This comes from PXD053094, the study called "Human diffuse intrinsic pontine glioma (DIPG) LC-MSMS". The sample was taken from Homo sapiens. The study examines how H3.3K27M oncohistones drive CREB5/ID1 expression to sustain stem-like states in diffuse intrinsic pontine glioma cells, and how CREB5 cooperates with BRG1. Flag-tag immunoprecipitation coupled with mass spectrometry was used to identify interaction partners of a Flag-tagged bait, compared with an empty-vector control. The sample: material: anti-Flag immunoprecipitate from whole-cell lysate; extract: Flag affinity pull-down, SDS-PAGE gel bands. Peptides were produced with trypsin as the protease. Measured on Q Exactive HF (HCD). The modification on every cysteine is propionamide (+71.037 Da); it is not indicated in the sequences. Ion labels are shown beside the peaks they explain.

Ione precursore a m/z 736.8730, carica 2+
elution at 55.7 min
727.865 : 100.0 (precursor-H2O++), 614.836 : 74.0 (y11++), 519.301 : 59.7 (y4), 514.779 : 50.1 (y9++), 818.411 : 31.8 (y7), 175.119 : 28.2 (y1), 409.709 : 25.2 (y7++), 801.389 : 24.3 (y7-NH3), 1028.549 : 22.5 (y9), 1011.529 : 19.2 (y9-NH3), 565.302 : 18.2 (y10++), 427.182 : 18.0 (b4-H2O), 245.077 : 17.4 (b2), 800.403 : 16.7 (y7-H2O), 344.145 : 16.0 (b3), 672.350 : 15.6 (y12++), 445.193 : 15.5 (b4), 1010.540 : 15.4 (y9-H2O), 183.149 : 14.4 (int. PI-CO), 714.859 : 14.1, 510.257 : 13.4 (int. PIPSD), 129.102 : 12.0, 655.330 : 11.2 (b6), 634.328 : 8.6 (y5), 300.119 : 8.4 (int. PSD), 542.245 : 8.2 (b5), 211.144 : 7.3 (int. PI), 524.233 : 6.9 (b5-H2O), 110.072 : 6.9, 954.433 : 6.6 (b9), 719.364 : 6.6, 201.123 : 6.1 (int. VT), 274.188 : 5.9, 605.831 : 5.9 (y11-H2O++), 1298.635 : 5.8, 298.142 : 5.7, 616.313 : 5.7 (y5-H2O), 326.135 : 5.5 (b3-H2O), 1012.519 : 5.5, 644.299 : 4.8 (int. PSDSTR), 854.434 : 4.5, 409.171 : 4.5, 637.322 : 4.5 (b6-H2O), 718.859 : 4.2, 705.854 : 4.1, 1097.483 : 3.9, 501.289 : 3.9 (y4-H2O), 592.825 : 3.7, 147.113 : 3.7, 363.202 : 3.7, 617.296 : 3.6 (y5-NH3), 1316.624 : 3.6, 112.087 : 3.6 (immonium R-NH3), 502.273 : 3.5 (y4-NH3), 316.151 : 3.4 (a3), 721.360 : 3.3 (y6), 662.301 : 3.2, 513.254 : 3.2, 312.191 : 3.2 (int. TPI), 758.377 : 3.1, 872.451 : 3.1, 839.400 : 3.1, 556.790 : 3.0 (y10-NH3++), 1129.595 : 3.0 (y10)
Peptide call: EDVTPIPSDSTRR (firm, 99%)
Modified residues: none
Calculated monoisotopic mass: 1471.7267 Da
Share of listed intensity explained: 86%
Bonds covered: 10 of 12
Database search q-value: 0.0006
Measured neutral mass: 1471.731 Da
Stretches of unproven order: S10-R12